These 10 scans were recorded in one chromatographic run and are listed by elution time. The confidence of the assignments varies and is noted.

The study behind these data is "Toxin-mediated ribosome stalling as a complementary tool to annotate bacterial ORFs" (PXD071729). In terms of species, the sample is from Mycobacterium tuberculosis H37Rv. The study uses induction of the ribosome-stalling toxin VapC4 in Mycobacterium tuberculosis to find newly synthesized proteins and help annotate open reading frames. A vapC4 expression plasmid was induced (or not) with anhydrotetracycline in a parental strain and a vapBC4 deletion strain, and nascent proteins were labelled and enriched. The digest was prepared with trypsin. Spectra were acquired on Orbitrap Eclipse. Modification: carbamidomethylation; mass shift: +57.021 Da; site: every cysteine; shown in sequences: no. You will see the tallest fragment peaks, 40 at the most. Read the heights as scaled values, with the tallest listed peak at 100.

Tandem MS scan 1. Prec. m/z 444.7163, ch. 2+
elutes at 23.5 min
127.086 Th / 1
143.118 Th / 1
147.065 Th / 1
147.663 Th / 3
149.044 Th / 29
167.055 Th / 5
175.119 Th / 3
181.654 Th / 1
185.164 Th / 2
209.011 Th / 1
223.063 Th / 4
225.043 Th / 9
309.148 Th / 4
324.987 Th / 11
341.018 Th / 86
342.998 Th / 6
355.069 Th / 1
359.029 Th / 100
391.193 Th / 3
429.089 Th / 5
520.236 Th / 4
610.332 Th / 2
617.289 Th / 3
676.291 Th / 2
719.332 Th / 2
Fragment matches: 175.119 [y1], 610.332 [y6-CH4SO]
Candidate: VDPTGPM(ox)R
Estimated probability: 60%

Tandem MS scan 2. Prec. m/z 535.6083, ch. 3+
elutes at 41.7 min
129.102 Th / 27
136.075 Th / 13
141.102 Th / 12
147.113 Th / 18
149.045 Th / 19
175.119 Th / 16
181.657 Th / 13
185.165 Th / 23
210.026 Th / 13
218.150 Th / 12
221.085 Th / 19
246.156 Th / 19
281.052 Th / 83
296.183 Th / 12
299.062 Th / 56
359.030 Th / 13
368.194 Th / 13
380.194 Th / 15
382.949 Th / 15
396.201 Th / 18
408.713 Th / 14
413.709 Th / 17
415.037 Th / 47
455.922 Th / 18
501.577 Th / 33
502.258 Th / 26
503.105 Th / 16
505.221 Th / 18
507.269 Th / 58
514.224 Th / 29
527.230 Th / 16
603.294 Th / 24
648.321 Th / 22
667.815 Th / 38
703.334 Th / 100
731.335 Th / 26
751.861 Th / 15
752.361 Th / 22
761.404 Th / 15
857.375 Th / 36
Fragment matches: 147.113 [y1], 218.150 [y2], 648.321 [y6], 761.404 [y7], 731.335 [b6], 129.102 [y1-H2O], 413.709 [b7-H2O 2+], 703.334 [a6]
Candidate: DTDRDKILTAEEAK
Estimated probability: 90%

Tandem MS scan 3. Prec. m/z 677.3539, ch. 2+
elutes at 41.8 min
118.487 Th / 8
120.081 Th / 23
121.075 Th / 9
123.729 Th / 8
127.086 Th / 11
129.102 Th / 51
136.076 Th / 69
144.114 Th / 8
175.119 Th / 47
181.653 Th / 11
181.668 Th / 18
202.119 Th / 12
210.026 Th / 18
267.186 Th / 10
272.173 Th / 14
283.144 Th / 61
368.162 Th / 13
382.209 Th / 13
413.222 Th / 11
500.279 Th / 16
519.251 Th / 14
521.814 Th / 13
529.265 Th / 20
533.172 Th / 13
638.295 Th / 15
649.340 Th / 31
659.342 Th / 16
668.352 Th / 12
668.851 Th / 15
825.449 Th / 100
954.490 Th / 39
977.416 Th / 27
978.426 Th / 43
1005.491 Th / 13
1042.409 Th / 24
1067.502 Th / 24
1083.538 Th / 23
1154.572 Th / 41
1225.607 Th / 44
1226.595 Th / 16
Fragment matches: 175.119 [y1], 500.279 [y4], 825.449 [y7], 413.222 [y7 2+], 954.490 [y8], 1083.538 [y9], 1154.572 [y10], 1225.607 [y11], 529.265 [b5], 382.209 [b4-H2O], 668.352 [parent-H2O 2+], 668.851 [parent-NH3 2+]
Candidate: KAAEEPVEVPER
Estimated probability: 99%

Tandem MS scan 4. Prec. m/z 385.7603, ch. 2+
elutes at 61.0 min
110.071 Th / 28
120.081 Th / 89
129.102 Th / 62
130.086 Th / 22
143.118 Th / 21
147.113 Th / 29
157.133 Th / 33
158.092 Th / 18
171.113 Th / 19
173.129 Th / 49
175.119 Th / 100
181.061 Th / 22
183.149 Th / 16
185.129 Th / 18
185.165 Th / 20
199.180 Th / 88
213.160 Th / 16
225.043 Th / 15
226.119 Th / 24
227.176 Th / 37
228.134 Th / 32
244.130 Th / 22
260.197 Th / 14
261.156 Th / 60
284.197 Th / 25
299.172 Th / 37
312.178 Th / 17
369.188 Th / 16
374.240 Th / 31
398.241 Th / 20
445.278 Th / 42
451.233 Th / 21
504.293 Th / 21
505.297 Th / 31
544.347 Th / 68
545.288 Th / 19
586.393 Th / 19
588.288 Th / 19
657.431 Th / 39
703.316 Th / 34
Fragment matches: 147.113 [y1], 260.197 [y2], 586.393 [y5], 657.431 [y6], 185.129 [b2], 284.197 [b3], 129.102 [y1-H2O], 130.086 [y1-NH3], 157.133 [a2]
Candidate: LAVQVLK
Estimated probability: 98%

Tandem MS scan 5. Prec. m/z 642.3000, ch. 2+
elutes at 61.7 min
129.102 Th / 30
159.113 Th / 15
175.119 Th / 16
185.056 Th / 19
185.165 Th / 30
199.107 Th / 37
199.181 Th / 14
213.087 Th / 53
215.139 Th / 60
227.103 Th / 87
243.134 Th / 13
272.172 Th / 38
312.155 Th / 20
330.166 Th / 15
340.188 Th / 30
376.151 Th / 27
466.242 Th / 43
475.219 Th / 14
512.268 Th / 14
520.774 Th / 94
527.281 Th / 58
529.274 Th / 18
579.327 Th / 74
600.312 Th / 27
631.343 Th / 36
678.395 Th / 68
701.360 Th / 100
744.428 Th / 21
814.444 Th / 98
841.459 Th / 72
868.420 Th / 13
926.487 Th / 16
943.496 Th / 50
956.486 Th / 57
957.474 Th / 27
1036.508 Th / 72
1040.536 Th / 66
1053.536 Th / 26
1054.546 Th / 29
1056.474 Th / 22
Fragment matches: 175.119 [y1], 466.242 [y3], 579.327 [y4], 678.395 [y5], 841.459 [y6], 956.486 [y7], 1053.536 [y8], 1036.508 [y8-NH3], 376.151 [int PDY], 475.219 [int PDYV], 1054.546 [y8 isotope]
Candidate: DDPDYVIYQR
Estimated probability: 99%

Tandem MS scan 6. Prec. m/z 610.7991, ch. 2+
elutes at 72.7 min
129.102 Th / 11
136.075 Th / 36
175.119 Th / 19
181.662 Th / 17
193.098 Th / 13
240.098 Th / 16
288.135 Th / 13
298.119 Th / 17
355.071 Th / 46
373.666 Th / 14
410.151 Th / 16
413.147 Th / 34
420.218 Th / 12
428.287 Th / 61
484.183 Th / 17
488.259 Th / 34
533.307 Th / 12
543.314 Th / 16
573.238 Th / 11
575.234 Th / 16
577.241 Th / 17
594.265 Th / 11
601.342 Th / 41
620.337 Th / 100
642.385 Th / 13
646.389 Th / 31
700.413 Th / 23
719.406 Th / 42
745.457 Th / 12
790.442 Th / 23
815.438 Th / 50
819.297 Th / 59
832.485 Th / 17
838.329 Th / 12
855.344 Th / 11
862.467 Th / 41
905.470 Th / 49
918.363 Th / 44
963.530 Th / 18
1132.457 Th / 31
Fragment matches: 175.119 [y1], 420.218 [y4], 533.307 [y5], 620.337 [y6], 719.406 [y7], 790.442 [y8], 905.470 [y9], 298.119 [b2-H2O], 413.147 [b3-H2O], 484.183 [b4-H2O], 288.135 [a2]
Candidate: EWDAVSLTGSR
Estimated probability: 99%
Further peaks fit a co-eluting peptide: CEREEDVVDVINQAR/3 at m/z 611.29, with 488.259 [y4], 601.342 [y5], 700.413 [y6], 815.438 [y7], 819.297 [b6], 918.363 [b7], 1132.457 [b9]

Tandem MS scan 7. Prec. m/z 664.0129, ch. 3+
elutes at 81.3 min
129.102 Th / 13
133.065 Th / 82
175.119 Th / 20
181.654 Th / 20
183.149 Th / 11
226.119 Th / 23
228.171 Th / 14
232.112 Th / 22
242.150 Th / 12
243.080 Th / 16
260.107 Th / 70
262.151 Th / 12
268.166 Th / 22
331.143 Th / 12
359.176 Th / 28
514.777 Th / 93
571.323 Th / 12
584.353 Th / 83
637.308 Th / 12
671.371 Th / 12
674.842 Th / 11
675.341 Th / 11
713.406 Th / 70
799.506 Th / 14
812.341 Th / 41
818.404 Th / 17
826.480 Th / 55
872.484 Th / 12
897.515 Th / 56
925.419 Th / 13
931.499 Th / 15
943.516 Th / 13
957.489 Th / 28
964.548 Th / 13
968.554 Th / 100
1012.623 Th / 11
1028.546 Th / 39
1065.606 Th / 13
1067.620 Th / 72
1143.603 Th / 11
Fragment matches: 175.119 [y1], 262.151 [y2], 812.341 [y7], 925.419 [y8], 242.150 [b3], 1065.606 [b12]
Candidate: AGLAAGQKPTAVIFGCADSR
Estimated probability: 90%
Further peaks fit a co-eluting peptide: VCVAALEPAAGLR/2 at m/z 663.86, with 260.107 [b2], 359.176 [b3], 584.353 [y6], 826.480 [y8], 897.515 [y9], 968.554 [y10], 1067.620 [y11]

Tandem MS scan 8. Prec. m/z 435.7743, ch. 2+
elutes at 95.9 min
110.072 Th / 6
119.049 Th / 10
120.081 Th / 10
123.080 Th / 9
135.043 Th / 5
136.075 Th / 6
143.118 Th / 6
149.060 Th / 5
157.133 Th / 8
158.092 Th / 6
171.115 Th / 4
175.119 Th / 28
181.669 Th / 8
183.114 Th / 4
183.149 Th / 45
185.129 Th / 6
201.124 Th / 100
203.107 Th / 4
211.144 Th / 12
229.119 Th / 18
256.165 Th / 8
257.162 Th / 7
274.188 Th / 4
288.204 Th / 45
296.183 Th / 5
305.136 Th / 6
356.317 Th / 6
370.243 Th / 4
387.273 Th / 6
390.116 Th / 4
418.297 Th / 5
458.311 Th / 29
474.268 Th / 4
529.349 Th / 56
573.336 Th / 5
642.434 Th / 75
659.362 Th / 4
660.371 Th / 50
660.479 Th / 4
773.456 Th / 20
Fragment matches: 175.119 [y1], 274.188 [y2], 387.273 [y3], 458.311 [y4], 529.349 [y5], 642.434 [y6], 229.119 [b2], 158.092 [y1-NH3], 257.162 [y2-NH3], 370.243 [y3-NH3], 201.124 [a2], 157.133 [int LA-CO], 185.129 [int LA], 256.165 [int LAA]
Candidate: DILAALVR
Estimated probability: 99%

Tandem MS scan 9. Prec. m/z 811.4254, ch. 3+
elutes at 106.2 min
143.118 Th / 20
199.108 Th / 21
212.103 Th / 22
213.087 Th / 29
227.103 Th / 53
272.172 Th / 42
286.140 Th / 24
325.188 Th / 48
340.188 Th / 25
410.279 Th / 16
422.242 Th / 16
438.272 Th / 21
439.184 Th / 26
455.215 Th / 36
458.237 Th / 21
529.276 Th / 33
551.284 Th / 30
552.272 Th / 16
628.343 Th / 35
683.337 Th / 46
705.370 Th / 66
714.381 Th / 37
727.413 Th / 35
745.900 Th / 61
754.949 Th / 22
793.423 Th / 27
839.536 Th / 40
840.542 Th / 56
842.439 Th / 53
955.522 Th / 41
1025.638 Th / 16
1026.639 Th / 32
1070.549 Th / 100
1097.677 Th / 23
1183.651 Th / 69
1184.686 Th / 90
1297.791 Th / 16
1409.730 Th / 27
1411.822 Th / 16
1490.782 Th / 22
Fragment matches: 1490.782 [y13], 745.900 [y13 2+], 286.140 [b3], 143.118 [a2]
Candidate: GIDLDLESVPLDDKATYELLGR
Estimated probability: 60%
Further peaks fit a co-eluting peptide: LPNISASVPQLVAAIK/2 at m/z 810.99, with 325.188 [b3], 438.272 [b4], 839.536 [y8], 1025.638 [y10]

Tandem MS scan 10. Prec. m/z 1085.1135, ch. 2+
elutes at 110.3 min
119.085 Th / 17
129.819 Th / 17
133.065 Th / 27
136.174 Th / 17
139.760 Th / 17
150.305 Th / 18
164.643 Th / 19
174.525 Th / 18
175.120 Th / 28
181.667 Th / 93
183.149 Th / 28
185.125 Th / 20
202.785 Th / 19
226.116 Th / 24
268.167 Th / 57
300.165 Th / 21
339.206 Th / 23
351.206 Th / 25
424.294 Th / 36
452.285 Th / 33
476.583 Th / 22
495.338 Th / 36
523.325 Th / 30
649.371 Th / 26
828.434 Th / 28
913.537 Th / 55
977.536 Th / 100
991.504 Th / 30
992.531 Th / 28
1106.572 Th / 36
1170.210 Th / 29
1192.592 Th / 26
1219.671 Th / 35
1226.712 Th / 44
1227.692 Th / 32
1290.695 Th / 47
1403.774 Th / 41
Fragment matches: 977.536 [y9], 1106.572 [y10], 1219.671 [y11], 1290.695 [y12], 1403.774 [y13], 268.167 [b3], 452.285 [b5], 523.325 [b6], 913.537 [y9-CH4SO], 649.371 [b8-H2O], 424.294 [a5]
Candidate: GPLLAAGSVLAIEPM(ox)LTLGTTK
Estimated probability: 90%